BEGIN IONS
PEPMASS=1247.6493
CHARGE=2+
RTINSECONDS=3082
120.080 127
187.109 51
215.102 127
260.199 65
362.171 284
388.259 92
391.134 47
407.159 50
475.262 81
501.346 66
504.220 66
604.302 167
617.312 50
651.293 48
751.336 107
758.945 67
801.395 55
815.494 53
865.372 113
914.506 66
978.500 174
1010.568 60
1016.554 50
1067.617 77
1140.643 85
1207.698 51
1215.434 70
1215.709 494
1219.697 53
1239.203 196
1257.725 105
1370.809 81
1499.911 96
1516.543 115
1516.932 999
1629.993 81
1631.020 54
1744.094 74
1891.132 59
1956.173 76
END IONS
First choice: DVFLEM(+15.99)NIPYSVVRGEQIQLK
Confidence: very likely
PTMs: oxidation on M6; Molecular formula: C112H180N28O34S; Theoretical neutral mass: 2493.2937 Da; Taxon: Homo sapiens; Observed mass: 2493.284 Da
Assignments: 120.080: imm. F | 187.109: a2 | 215.102: b2 | 260.199: y2 | 362.171: b3 | 388.259: y3 | 391.134: internal EM(+15.99)N | 475.262: b4 | 501.346: y4 | 504.220: internal LEM(+15.99)N | 604.302: b5 | 751.336: b6 | 758.945: y13++ | 865.372: b7

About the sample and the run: Sample origin: Homo sapiens. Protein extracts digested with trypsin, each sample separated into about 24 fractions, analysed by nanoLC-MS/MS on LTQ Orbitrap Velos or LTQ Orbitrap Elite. The protease used was trypsin. Ion dissociation was performed by HCD.